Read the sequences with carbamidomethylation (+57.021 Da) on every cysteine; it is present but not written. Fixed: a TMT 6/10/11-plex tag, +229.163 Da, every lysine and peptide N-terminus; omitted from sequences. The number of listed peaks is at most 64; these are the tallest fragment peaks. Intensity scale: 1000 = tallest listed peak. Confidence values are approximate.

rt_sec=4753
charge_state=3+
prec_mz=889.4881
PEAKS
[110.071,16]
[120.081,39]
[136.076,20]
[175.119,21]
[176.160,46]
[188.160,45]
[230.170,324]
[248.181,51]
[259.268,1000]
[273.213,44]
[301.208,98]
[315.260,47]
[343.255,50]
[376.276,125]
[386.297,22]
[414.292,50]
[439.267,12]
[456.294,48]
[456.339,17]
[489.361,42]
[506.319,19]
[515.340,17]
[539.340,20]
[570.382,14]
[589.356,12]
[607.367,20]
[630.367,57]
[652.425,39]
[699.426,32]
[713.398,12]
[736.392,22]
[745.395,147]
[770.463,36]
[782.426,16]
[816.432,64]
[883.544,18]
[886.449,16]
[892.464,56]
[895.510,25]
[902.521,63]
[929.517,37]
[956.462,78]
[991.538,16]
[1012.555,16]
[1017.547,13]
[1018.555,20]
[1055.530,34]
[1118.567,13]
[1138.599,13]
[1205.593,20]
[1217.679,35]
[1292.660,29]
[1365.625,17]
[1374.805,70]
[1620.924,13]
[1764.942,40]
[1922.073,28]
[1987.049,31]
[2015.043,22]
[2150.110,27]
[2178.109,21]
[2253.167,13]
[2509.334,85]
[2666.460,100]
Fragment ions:
376.276 y1 +K
489.361 y2 +I
652.425 y3 +Y
902.521 y5 +SY
1017.547 y6 +D
1374.805 y7 +K
1922.073 y12
2253.167 y15 +TDD
301.208 b1 +A
414.292 b2 +L
515.340 b3 +T
630.367 b4 +D
745.395 b5 +D
816.432 b6 +A
929.517 b7 +L
1292.660 b10 +TFD
1764.942 b12 +KD
2015.043 b14 +SY
2178.109 b15 +Y
1118.567 y15-NH3(2+)
1012.555 b8-H2O
273.213 a1
386.297 a2
1987.049 a14
2150.110 a15
2666.460 parent
120.081 Imm-F
136.076 Imm-Y
230.170 intact tag
Peptide candidates:
1. ALTDDALTFDKDSYYIK (very strong, 99%)
Theoretical neutral mass: 2665.4459 Da
Share of listed intensity explained: 45%
Backbone bonds with an ion: 13 of 16
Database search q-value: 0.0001
Protein: Chaperone protein HtpG (htpG, P46208)
Residues: 47-63
Protein's organism: Bacillus subtilis
Order not shown by the fragments: T8-D10, S13-Y14

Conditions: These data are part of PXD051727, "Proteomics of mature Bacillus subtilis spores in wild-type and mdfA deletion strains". Taxonomy: Bacillus subtilis PY79. Conditions of this sample: strain: PY79; material: mature spores; extract: high pH reversed-phase peptide fraction; fraction: 5. Proteins were proteolysed with trypsin. Which instrument? Orbitrap Fusion.